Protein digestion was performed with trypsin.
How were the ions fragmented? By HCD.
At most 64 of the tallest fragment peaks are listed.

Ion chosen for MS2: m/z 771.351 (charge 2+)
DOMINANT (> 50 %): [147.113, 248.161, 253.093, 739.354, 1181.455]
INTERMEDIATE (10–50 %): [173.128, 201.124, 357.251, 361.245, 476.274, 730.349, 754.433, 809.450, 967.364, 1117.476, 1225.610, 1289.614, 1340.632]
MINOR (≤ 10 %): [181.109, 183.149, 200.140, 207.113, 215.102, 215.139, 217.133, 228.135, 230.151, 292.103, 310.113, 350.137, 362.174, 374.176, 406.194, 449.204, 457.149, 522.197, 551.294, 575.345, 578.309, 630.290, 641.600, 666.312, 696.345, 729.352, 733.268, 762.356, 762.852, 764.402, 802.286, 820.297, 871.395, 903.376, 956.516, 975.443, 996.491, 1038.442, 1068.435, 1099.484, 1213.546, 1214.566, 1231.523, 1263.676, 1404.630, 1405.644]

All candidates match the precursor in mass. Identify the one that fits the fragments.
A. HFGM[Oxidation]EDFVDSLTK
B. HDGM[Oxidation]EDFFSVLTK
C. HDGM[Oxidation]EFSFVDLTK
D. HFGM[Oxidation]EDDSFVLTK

The answer is HDGM[Oxidation]EFSFVDLTK, option C. b and y ions with a match: 7 for A, 10 for B, 16 for C and 7 for D.

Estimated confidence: 99%
Annotation:
147.113: y1
215.102: internal-VD
215.139: internal-LT
230.151: y2-18
248.161: y2
253.093: b2
292.103: b3-18
310.113: b3
361.245: y3
362.174: internal-FVD
449.204: internal-SFVD
457.149: b4
476.274: y4
522.197: b5-64
575.345: y5
733.268: b6
739.354: prec-64^2
762.356: prec-18^2
762.852: prec-17^2
802.286: b7-18
809.450: y7
820.297: b7
956.516: y8
967.364: b8
1181.455: b10
1214.566: y10-18
1225.610: y11-64
1289.614: y11
1340.632: y12-64
1404.630: y12
1405.644: y12 M+1